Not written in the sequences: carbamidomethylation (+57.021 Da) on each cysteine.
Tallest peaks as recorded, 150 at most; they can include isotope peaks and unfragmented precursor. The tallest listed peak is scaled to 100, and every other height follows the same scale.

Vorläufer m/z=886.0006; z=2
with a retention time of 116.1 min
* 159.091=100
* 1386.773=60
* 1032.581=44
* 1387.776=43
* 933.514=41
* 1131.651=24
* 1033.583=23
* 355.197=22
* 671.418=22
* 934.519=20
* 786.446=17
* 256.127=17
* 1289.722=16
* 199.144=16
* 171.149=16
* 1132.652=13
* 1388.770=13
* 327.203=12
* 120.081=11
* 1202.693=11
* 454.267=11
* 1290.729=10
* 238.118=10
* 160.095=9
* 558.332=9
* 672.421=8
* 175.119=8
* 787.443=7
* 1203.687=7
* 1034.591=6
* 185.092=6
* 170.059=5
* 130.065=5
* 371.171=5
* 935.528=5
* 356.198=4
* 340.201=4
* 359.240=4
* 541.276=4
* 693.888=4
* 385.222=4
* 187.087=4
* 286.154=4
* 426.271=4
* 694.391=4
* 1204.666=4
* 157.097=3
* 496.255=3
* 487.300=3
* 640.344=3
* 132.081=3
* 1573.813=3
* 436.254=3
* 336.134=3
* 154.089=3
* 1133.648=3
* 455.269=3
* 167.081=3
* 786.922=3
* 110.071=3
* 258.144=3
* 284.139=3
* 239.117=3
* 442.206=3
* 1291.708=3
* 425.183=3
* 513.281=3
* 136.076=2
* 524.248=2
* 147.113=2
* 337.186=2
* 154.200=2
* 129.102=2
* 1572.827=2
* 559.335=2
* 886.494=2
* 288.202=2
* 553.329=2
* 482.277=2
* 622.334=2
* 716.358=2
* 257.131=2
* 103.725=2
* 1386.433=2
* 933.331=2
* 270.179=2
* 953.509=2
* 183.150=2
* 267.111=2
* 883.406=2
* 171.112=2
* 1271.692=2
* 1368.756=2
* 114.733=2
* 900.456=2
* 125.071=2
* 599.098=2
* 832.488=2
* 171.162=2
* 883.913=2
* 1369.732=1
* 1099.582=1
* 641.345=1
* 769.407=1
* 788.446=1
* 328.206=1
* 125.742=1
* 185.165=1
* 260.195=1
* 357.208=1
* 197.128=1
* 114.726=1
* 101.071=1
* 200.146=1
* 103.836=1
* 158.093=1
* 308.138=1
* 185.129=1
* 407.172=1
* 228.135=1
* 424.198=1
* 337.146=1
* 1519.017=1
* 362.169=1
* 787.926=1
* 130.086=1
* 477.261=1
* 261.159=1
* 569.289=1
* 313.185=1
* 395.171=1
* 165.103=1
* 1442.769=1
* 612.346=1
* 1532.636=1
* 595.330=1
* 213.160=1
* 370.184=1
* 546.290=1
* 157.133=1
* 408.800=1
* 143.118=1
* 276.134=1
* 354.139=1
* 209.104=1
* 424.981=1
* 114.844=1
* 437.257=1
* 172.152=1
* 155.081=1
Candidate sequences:
1. VVWPSAVVFDLAQALR	0.99
PTMs: none; Formula: C84H131N21O21; Monoisotopic mass: 1769.9828 Da; Matched intensity: 81%; Bond coverage: 14 of 15; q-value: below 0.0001; Species: Homo sapiens; Order not fixed by the main ion series: none
What each peak is: 101.071 = immonium Q, 120.081 = immonium F, 143.118 = int(AV-CO), 157.097 = int(PS-CO), 157.133 = int(LA-CO), 158.093 = y(1)-NH3, 159.091 = immonium W, 160.095 = immonium W 13C, 167.081 = int(PS-H2O), 171.112 = int(AV), 171.149 = a(2), 172.152 = a(2) 13C, 175.119 = y(1), 185.092 = int(PS), 185.129 = int(LA), 199.144 = b(2), 200.146 = b(2) 13C, 238.118 = int(PSA-H2O), 256.127 = int(PSA), 257.131 = int(PSA) 13C, 258.144 = int(SAV), 270.179 = int(AVV), 284.139 = int(WP), 286.154 = int(VW), 288.202 = y(2), 313.185 = int(LAQ), 355.197 = int(PSAV), 356.198 = int(PSAV) 13C, 359.240 = y(3), 362.169 = int(VFD), 371.171 = int(WPS), 385.222 = b(3), 442.206 = int(WPSA), 454.267 = int(PSAVV), 455.269 = int(PSAVV) 13C, 482.277 = b(4), 487.300 = y(4), 558.332 = y(5), 559.335 = y(5) 13C, 612.346 = a(6), 622.334 = b(6)-H2O, 640.344 = b(6), 641.345 = b(6) 13C, 671.418 = y(6), 672.421 = y(6) 13C, 693.888 = y(13)²⁺, 694.391 = y(13)²⁺ 13C, 786.446 = y(7), 786.922 = y(14)²⁺, 787.443 = y(7) 13C, 788.446 = y(7) 13C2, 933.514 = y(8), 934.519 = y(8) 13C, 935.528 = y(8) 13C2, 1032.581 = y(9), 1033.583 = y(9) 13C, 1034.591 = y(9) 13C2, 1131.651 = y(10), 1132.652 = y(10) 13C, 1133.648 = y(10) 13C2, 1202.693 = y(11), 1203.687 = y(11) 13C, 1289.722 = y(12), 1290.729 = y(12) 13C, 1368.756 = y(13)-H2O, 1386.773 = y(13), 1387.776 = y(13) 13C, 1388.770 = y(13) 13C2

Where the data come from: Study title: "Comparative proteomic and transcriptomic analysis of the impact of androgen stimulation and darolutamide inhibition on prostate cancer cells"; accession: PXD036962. Biological source: Homo sapiens. The sample: strain: VCaP; material: prostate cancer cell line. Cleaved with trypsin. Acquisition details: instrument Q Exactive Plus, fragmentation HCD.